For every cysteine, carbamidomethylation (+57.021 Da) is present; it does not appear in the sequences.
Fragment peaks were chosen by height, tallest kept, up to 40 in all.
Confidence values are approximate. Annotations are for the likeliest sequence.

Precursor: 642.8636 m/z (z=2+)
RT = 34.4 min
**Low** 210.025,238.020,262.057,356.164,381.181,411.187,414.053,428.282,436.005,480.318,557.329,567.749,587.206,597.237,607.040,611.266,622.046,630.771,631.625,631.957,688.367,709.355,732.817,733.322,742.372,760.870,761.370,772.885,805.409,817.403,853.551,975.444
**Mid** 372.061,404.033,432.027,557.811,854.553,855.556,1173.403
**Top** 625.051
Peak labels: 805.409 -> y7, 557.811 -> y10²⁺, 480.318 -> b5
Proposed peptides:
  GLPVIPEAYTPK, probability 0.60

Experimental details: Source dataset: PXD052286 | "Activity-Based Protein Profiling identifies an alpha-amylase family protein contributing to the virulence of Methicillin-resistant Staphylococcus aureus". Organism of origin: Staphylococcus aureus. Activity-based protein profiling was used to find active retaining glycosidases in methicillin-resistant Staphylococcus aureus as possible drug targets. Live USA300 JE2 cells were labelled with a cocktail of three biotinylated glycosidase probes or with DMSO vehicle, in three biological replicates, and the probe-bound proteins were enriched on streptavidin and identified by LC-MS/MS. Candidate enzymes were then tested by CRISPRi silencing for growth, biofilm formation and virulence. Sample details: strain: USA300 JE2; material: cells; medium: tryptic soy agar with 100 mM MgCl2; time: 24 h growth; extract: streptavidin enrichment of probe-labelled proteins. The digesting enzyme was trypsin. The peptide ions were fragmented by CID; the mass spectrometer was LTQ Orbitrap.